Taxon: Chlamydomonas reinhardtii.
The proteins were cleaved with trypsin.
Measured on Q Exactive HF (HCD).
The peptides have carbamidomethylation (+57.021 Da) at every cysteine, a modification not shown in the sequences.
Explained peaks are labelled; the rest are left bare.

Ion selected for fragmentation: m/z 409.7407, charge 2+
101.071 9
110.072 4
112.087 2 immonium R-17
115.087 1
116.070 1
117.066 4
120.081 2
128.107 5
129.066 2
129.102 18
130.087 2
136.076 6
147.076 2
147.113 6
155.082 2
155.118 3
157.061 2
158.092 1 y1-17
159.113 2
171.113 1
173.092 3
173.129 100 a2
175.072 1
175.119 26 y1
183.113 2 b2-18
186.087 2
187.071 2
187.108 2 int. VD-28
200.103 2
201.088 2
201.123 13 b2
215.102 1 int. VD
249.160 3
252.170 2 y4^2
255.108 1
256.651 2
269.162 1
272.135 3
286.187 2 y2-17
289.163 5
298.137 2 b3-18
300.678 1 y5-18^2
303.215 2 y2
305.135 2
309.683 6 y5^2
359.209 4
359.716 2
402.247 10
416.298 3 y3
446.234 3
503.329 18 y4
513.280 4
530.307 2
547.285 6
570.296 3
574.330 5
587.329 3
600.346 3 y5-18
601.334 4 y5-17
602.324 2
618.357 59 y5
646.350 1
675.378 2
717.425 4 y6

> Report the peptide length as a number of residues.
Residue count: 7.

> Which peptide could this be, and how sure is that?
TVDSLKR [99%]

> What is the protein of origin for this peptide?
Uncharacterized protein (CHLRE_04g217914v5, A0A2K3DTF4), residues 1077 to 1083.